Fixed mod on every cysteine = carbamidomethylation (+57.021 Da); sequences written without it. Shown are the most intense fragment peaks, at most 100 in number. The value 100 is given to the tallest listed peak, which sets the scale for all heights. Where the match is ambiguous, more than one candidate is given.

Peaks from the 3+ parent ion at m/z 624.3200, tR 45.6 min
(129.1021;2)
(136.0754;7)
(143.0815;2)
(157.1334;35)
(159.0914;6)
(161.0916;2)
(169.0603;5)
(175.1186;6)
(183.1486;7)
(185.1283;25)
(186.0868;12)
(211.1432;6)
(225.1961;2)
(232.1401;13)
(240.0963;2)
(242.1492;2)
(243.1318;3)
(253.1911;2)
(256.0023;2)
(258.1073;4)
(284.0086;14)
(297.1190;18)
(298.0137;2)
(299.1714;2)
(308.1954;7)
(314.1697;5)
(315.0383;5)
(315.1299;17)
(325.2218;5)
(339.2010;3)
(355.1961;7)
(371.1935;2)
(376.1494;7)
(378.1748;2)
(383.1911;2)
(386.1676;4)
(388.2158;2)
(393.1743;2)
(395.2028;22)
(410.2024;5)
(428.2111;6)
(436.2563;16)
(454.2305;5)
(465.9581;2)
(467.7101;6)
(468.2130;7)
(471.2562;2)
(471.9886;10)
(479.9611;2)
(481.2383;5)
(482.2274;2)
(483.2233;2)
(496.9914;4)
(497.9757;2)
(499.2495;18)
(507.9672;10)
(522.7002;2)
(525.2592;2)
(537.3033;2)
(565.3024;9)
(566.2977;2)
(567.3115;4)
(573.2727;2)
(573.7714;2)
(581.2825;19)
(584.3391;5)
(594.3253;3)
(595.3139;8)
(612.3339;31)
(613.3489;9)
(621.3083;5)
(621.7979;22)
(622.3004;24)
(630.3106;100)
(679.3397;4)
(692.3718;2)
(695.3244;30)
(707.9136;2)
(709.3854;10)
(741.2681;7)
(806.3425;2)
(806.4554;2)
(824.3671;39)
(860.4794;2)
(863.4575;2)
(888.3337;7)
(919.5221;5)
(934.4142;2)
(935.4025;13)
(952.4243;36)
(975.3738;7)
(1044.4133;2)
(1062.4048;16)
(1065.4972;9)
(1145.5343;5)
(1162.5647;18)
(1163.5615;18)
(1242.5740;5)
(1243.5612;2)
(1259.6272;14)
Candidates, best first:
1) ALEGQLPPLQENWYGR | almost certain
Mods: none; Formula: C85H127N23O25; Precursor mass error: +0.4 ppm; Backbone bonds with an ion: 13 of 15; Protein match: Factor associated with metabolism and energy (CCDC198, Q9NVL8); Position in protein: 56-71; Order not fixed by the main ion series: A1-L2, P8-L9
Assignments:
mz,ion
175.1186,y1 +R
232.1401,y2 +G
395.2028,y3 +Y
581.2825,y4 +W
695.3244,y5 +N
824.3671,y6 +E
952.4243,y7 +Q
1162.5647,y9 +PL
630.3106,y10^2+ +P
185.1283,b2 +AL
314.1697,b3 +E
371.1935,b4 +G
499.2495,b5 +Q
612.3339,b6 +L
709.3854,b7 +P
919.5221,b9 +PL
378.1748,y3-17
934.4142,y7-18
935.4025,y7-17
467.7101,y7-18^2+
1145.5343,y9-17
573.2727,y9-17^2+
621.3083,y10-18^2+
621.7979,y10-17^2+
481.2383,b5-18
482.2274,b5-17
594.3253,b6-18
157.1334,a2
471.2562,a5
584.3391,a6
183.1486,int(LP-28)
186.0868,int(GQ)
211.1432,int(LP)
240.0963,int(QE-18)
242.1492,int(QL)
243.1318,int(LE)
258.1073,int(QE)
297.1190,int(EGQ-18)
299.1714,int(GQL)
308.1954,int(LPP)
315.1299,int(EGQ)
339.2010,int(QLP)
428.2111,int(LEGQ)
436.2563,int(QLPP)
679.3397,int(PPLQEN)
136.0754,imm(Y)
159.0914,imm(W)
468.2130,y7-18^2+ isotope
573.7714,y9-17^2+ isotope
622.3004,y10-17^2+ isotope
1163.5615,y9 isotope

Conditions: Sample species: Homo sapiens. Digestion enzyme: trypsin. The peptide ions were fragmented by HCD.